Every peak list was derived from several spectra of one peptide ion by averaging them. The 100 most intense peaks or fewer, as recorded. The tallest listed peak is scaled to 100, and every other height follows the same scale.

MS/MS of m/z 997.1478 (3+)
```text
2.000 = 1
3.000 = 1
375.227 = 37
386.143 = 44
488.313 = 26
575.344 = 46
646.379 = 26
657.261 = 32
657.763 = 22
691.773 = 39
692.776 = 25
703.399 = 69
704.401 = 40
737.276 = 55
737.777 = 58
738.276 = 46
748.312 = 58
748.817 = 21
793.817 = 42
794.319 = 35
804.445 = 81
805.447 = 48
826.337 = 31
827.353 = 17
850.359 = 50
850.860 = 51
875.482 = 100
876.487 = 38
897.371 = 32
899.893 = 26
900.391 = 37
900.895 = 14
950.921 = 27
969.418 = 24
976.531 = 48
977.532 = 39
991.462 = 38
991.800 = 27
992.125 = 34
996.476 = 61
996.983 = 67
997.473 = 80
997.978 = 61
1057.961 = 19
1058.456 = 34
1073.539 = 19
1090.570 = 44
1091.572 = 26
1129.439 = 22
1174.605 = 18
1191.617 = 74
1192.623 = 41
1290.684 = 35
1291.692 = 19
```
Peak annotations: y9 875.482 | y8 804.445 | y12 1191.617 | y7 703.399 | y10 976.531 | y8 isotope 805.447 | y5 575.344 | y11 1090.570 | b4 386.143 | y12 isotope 1192.623 | y7 isotope 704.401 | y10 isotope 977.532 | y9 isotope 876.487 | parent-NH3³⁺ 991.462 | y3 375.227 | y13 1290.684 | parent-NH3³⁺ 2nd isotope 992.125 | b10 897.371 | b9 826.337 | parent-NH3³⁺ isotope 991.800 | y11 isotope 1091.572 | y6 646.379 | y4 488.313 | y13 isotope 1291.692 | y11-NH3 1073.539 | b9 isotope 827.353
Top candidate: C[Carbamidomethyl]GPAGPTGQAAC[Carbamidomethyl]GQC[Carbamidomethyl]LLVTNTATGASITVR
Match confidence: good, 90%
Molecular formula: C121H205N39O43S3; Calculated mass: 2988.4216 Da; Intensity explained: 51%

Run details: The origin of the sample is Zea mays. Note that fragmentation was by CID.